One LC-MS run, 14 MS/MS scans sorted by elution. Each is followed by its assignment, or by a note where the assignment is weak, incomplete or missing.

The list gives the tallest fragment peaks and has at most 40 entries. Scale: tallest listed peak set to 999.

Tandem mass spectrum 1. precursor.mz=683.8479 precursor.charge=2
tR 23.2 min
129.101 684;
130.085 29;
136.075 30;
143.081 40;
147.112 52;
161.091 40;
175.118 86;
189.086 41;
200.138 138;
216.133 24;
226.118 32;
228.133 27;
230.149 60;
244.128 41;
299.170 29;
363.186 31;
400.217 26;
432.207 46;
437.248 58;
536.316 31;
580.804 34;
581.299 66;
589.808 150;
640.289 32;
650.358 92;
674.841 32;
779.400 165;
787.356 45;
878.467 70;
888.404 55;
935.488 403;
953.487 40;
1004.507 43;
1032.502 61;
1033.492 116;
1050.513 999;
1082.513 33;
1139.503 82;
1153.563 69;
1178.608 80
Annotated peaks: 136.075 [immonium Y]; 161.091 [a2]; 175.118 [y1]; 189.086 [b2]; 216.133 [int. KN[Deamidated]-CO]; 230.149 [int. TK]; 244.128 [int. KN[Deamidated]]; 299.170 [b3-H2O]; 400.217 [int. KN[Deamidated]GV]; 432.207 [b4]; 437.248 [y3]; 536.316 [y4]; 580.804 [y10-H2O^2]; 581.299 [y10-NH3^2]; 589.808 [y10^2]; 650.358 [y5]; 674.841 [p-H2O^2]; 779.400 [y6]; 878.467 [y7]; 935.488 [y8]; 1032.502 [y9-H2O]; 1033.492 [y9-NH3]; 1050.513 [y9]; 1178.608 [y10]
Leading candidate: STKN[Deamidated]GVENVYVR, probability 0.99
Cleavages seen: 9 of 11 | Order not fixed by the main ion series: S1-T2, Y10-V11

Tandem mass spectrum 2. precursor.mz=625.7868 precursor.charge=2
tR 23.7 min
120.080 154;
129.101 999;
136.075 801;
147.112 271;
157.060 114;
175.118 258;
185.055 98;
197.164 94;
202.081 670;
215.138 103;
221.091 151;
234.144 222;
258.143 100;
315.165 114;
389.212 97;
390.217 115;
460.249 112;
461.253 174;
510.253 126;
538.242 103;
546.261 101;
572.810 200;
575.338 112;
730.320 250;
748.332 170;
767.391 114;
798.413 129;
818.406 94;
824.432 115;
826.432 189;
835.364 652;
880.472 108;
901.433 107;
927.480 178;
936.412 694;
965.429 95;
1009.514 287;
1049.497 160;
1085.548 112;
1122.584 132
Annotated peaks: 175.118 [y1]; 185.055 [b2-NH3]; 202.081 [b2]; 315.165 [b3]; 546.261 [y4]; 730.320 [y5-H2O]; 748.332 [y5]; 835.364 [y6]; 936.412 [y7]; 1049.497 [y8]
Leading candidate: SNLTSW[Oxidation]QNER, probability 0.90
Cleavages seen: 6 of 9 | Order not fixed by the main ion series: S1-N2, Q7-E9

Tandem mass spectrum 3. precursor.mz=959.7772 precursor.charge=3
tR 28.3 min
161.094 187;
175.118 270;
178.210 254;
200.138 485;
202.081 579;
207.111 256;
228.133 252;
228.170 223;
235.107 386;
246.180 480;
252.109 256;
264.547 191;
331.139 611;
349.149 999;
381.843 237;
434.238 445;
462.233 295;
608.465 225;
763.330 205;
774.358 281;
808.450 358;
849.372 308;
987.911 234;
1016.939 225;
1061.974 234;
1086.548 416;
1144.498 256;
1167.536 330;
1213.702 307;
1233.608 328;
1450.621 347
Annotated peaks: 207.111 [a2]; 228.170 [y2-H2O]; 235.107 [b2]; 246.180 [y2]; 331.139 [b3-H2O]; 349.149 [b3]; 434.238 [a4]; 462.233 [b4]; 808.450 [y7]; 1086.548 [y9]; 1233.608 [y10]
Leading candidate: FSNIQTSSM[Oxidation]DKHNHFYDVNSYVVK as its M+1 isotope, probability 0.75; else FSNIQTSSMDKH[Oxidation]NHFYDVNSYVVK as its M+1 isotope, probability 0.05; else FSNIQTSSMDKHNH[Oxidation]FYDVNSYVVK as its M+1 isotope, probability 0.05
The doubt is over which residue is modified.

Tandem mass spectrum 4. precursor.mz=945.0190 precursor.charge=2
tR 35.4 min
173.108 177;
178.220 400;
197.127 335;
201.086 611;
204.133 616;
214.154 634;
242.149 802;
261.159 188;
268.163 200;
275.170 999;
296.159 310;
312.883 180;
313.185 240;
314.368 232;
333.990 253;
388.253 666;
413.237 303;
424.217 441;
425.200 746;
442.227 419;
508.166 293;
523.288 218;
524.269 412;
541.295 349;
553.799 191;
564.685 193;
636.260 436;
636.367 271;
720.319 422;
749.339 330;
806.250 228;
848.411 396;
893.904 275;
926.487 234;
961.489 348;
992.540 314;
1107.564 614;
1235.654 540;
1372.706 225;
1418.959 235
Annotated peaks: 201.086 [int. AE]; 204.133 [y2]; 214.154 [a2]; 242.149 [b2]; 275.170 [y3]; 296.159 [b3-NH3]; 313.185 [b3]; 388.253 [y4]; 413.237 [int. LAEV]; 424.217 [b4-H2O]; 425.200 [b4-NH3]; 442.227 [b4]; 523.288 [b5-H2O]; 524.269 [b5-NH3]; 541.295 [b5]; 636.367 [b6-H2O]; 992.540 [y10]; 1107.564 [y11]; 1235.654 [y12]
Leading candidate: QLAEVIKN[Deamidated]GGYDLVIAGK, probability 0.90
Cleavages seen: 10 of 17 | Order not fixed by the main ion series: Q1-L2, G9-V14, G17-K18

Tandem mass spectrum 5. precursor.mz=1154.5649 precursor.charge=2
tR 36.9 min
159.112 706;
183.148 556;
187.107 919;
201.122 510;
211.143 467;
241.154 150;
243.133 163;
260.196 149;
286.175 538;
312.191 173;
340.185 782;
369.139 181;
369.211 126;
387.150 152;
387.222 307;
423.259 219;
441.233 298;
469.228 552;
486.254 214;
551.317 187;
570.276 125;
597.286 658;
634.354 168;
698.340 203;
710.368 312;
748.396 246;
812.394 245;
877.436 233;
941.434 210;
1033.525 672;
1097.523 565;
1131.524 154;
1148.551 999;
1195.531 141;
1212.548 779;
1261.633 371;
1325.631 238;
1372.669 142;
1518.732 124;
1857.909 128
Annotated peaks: 159.112 [a2]; 187.107 [b2]; 260.196 [y2]; 286.175 [b3]; 312.191 [int. TPL]; 340.185 [int. PLE]; 369.139 [int. EEQ-H2O]; 369.211 [b4-H2O]; 387.150 [int. EEQ]; 387.222 [b4]; 423.259 [y3]; 441.233 [int. TPLE]; 469.228 [int. PLEE]; 551.317 [y4]; 597.286 [int. PLEEQ]; 634.354 [y5-CH4SO]; 710.368 [int. PLEEQI]; 748.396 [y6-CH4SO]; 812.394 [y6]; 877.436 [y7-CH4SO]; 941.434 [y7]; 1033.525 [y9-CH4SO]; 1097.523 [y9]; 1148.551 [y10-CH4SO]; 1195.531 [y10-NH3]; 1212.548 [y10]; 1261.633 [y11-CH4SO]; 1325.631 [y11]; 1518.732 [y13-CH4SO]; 1857.909 [y16-CH4SO]
Leading candidate: SVVTPLEEQIN[Deamidated]GVENM[Oxidation]QYIK, probability 0.99
Cleavages seen: 11 of 19 | Order not fixed by the main ion series: S1-V2, P5-Q9, G12-V13, N15-M16, I19-K20

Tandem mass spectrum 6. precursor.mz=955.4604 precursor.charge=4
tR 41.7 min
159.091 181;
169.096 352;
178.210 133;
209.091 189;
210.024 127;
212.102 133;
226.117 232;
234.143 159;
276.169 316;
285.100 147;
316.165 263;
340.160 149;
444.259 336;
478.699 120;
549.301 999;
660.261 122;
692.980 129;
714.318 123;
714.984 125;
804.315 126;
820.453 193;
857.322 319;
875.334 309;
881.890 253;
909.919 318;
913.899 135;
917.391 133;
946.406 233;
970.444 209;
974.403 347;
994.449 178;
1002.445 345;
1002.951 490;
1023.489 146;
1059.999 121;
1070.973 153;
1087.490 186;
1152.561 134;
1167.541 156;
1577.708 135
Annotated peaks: 234.143 [y2]; 316.165 [int. PAF]; 444.259 [int. PAFK]; 478.699 [b8-H2O^2]; 549.301 [y5]; 714.318 [b18^3]; 820.453 [y8]; 857.322 [b7-H2O]; 875.334 [b7]; 946.406 [a8]; 974.403 [b8]; 1002.445 [b17^2]; 1002.951 [b17^2+i]; 1070.973 [b18^2]; 1087.490 [b9]
Leading candidate: HM[Dioxidation]MNLESVITYEGTHDIHLLITGM[Oxidation]DVTGIPAFKS, probability 0.20; else HMM[Dioxidation]NLESVITYEGTHDIHLLITGM[Oxidation]DVTGIPAFKS, probability 0.20
The doubt is over which residue is modified.

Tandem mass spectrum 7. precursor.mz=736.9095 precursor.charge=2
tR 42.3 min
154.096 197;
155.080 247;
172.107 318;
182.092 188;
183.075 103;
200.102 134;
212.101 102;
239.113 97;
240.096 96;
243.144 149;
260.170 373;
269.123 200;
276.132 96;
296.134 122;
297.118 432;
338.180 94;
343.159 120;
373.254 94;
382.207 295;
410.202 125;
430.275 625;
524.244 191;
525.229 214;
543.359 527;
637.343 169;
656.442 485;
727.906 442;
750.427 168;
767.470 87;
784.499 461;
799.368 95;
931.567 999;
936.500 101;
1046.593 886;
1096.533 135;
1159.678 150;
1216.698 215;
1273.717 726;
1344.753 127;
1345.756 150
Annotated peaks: 172.107 [a2]; 182.092 [b2-H2O]; 183.075 [b2-NH3]; 200.102 [b2]; 239.113 [b3-H2O]; 240.096 [b3-NH3]; 243.144 [y2-NH3]; 260.170 [y2]; 276.132 [int. FQ]; 296.134 [b4-H2O]; 297.118 [b4-NH3]; 343.159 [int. GGLD]; 373.254 [y3]; 410.202 [b5-NH3]; 430.275 [y4]; 524.244 [b6-H2O]; 525.229 [b6-NH3]; 543.359 [y5]; 656.442 [y6]; 727.906 [p-H2O^2]; 767.470 [y7-NH3]; 784.499 [y7]; 799.368 [b8-H2O]; 931.567 [y8]; 1046.593 [y9]; 1159.678 [y10]; 1216.698 [y11]; 1273.717 [y12]; 1344.753 [y13]; 1345.756 [y13+i]
Leading candidate: QAGGLDFQLLGIGR[Dimethyl], probability 0.90
Cleavages seen: 12 of 13 | Order not fixed by the main ion series: G13-R14

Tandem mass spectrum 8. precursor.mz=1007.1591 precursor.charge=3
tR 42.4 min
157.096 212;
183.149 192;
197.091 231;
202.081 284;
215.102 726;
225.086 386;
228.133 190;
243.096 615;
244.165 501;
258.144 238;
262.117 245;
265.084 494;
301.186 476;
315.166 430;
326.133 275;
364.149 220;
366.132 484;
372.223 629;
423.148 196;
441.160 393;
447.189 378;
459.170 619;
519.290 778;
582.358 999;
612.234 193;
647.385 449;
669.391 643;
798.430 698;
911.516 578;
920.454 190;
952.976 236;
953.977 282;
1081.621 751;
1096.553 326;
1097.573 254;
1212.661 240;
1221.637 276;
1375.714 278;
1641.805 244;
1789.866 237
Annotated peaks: 244.165 [y2]; 265.084 [b2]; 301.186 [y3]; 366.132 [b3]; 372.223 [y4]; 447.189 [b4-H2O]; 582.358 [y6]; 612.234 [b5]; 669.391 [y7]; 798.430 [y8]; 911.516 [y9]; 1081.621 [y11]; 1212.661 [y12]; 1375.714 [y13]
Leading candidate: TM[Dioxidation]TVM[Oxidation]LGENNKLTYYMGLLESPIAGPK, probability 0.90
Cleavages seen: 13 of 26 | Order not fixed by the main ion series: T1-M2, V4-M5, L6-Y14, G17-L18, P22-I23, P26-K27

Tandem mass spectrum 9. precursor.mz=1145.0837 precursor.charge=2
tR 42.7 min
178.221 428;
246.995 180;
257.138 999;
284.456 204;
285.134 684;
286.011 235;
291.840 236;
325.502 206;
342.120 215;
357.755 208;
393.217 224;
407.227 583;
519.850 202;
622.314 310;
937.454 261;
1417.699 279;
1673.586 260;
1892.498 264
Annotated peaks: 257.138 [a2]; 285.134 [b2]; 407.227 [y3]; 622.314 [y6]; 937.454 [y9]
Leading candidate: HFPSLTLTLDNLSLN[Deamidated]GSAPYK, probability 0.60

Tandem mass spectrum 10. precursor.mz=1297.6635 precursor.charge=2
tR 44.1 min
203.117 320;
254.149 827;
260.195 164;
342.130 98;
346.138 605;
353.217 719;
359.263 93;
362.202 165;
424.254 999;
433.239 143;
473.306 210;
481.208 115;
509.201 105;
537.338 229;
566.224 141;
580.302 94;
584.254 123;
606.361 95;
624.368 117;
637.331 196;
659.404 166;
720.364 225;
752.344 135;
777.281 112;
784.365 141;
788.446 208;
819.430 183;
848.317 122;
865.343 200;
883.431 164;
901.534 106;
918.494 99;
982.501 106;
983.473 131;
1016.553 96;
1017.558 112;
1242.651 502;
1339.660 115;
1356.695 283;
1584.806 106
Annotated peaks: 254.149 [b2]; 353.217 [b3]; 362.202 [y3]; 424.254 [b4]; 433.239 [y4]; 537.338 [b5]; 580.302 [y5]; 606.361 [b6-H2O]; 624.368 [b6]; 637.331 [y6]; 720.364 [y7-CH4SO]; 784.365 [y7]; 819.430 [y8-CH4SO]; 883.431 [y8]; 982.501 [y9]
Leading candidate: [Delta:H(2)C(2)]-INVALSESTSKLDEVVVM[Oxidation]GFASQK, probability 0.90
Cleavages seen: 12 of 23 | Order not fixed by the main ion series: I1-N2, E7-V15, S22-K24

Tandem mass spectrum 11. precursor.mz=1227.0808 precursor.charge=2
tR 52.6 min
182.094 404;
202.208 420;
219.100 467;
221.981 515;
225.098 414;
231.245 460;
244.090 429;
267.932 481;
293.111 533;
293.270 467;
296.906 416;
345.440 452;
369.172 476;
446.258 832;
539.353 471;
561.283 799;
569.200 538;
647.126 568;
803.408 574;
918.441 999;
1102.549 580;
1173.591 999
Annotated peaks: 244.090 [int. EN]; 293.111 [b2]; 446.258 [y4]; 561.283 [y5]; 803.408 [y7]; 918.441 [y8]; 1102.549 [y10]; 1173.591 [y11]
Leading candidate: YENEEFNLLQAALDIEDGLEK, probability 0.90
Cleavages seen: 7 of 20 | Peptide ends: one end was not made by the enzyme | Order not fixed by the main ion series: Y1-E2, N3-Q10, A12-L13, I15-E16, G18-K21

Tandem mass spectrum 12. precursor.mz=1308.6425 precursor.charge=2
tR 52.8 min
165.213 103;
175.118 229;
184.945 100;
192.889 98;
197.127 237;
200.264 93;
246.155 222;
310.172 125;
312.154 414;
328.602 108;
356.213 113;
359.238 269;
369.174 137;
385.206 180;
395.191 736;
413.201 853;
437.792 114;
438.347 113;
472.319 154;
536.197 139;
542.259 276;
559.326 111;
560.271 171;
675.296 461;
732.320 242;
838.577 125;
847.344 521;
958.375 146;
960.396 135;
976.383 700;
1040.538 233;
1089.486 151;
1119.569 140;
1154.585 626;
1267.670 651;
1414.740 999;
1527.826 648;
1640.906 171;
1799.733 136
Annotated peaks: 175.118 [y1]; 197.127 [b2]; 246.155 [y2]; 312.154 [b3]; 356.213 [int. EII]; 359.238 [y3]; 385.206 [a4]; 395.191 [b4-H2O]; 413.201 [b4]; 472.319 [y4]; 542.259 [b5-H2O]; 560.271 [b5]; 675.296 [b6]; 732.320 [b7]; 847.344 [b8]; 958.375 [b9-H2O]; 976.383 [b9]; 1040.538 [y8]; 1154.585 [y9]; 1267.670 [y10]; 1414.740 [y11]; 1527.826 [y12]; 1640.906 [y13]
Leading candidate: [Delta:H(2)C(2)]-IGDTFDGDEIIFLNNQYYILAR, probability 0.90
Cleavages seen: 17 of 21 | Order not fixed by the main ion series: I1-G2, N15-Y18

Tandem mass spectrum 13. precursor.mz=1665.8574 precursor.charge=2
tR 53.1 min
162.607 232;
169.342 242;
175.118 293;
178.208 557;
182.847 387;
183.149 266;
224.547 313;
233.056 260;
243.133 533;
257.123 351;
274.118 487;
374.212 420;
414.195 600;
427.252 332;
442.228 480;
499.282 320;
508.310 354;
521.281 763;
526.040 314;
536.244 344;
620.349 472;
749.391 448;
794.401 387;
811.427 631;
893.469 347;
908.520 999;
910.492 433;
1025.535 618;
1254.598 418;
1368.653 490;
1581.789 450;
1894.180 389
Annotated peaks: 175.118 [y1]; 243.133 [int. EL]; 257.123 [b3]; 374.212 [y3]; 414.195 [int. ALND]; 427.252 [int. DIVV]; 442.228 [int. NDIV]; 521.281 [y4]; 620.349 [y5]; 749.391 [y6]; 794.401 [b8-NH3]; 811.427 [b8]; 893.469 [b9-NH3]; 910.492 [b9]; 1025.535 [y8]; 1254.598 [y10]; 1368.653 [y11]
Leading candidate: GQALNDIVVLPLN[Deamidated]ATTELVNNDYIEVFAQR, probability 0.35; else GQALNDIVVLPLNATTELVNNDYIEVFAQR as its M+1 isotope, probability 0.25; else GQALNDIVVLPLNATTELVN[Deamidated]NDYIEVFAQR, probability 0.25
Deamidation and a 13C precursor both add about 1 Da.

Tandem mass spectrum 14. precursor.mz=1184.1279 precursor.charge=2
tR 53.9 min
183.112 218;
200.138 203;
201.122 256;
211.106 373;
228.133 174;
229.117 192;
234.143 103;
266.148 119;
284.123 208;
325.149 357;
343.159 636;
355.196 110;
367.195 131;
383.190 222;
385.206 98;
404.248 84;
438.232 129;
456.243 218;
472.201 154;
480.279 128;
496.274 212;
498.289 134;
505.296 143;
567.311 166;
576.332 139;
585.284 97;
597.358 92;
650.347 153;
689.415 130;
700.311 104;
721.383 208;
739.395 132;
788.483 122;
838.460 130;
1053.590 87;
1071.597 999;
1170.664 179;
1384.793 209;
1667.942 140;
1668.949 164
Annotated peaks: 200.138 [int. NL-CO]; 201.122 [a2]; 211.106 [b2-H2O]; 228.133 [int. NL]; 229.117 [b2]; 234.143 [y2]; 284.123 [int. PAD]; 325.149 [b3-H2O]; 343.159 [b3]; 383.190 [int. VPAD]; 385.206 [int. PSVT]; 404.248 [y4]; 438.232 [b4-H2O]; 456.243 [b4]; 472.201 [int. NLED]; 496.274 [int. PADVL]; 498.289 [int. PSVTL]; 505.296 [y5]; 567.311 [int. PADVLA]; 576.332 [y6]; 585.284 [b5]; 597.358 [int. PSVTLV]; 689.415 [y7]; 700.311 [b6]; 788.483 [y8]; 1053.590 [y11-H2O]; 1071.597 [y11]; 1170.664 [y12]; 1384.793 [y14]; 1667.942 [y17]; 1668.949 [y17+i]
Leading candidate: [Acetyl]-SVNLEDPSVTLVPADVLATAVSK, probability 0.90
Cleavages seen: 14 of 22 | Order not fixed by the main ion series: S1-V2, P7-V9, T10-L11, P13-D15, A20-V21, S22-K23

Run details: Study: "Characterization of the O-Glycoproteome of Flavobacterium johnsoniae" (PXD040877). In terms of species, the sample is from Flavobacterium johnsoniae UW101. Recorded for this sample: strain: UW101; material: soluble fraction; extract: SDS-PAGE gel bands, trypsin digest. Proteins were subjected to digestion with trypsin. Mass spectrometer: Orbitrap Fusion Lumos.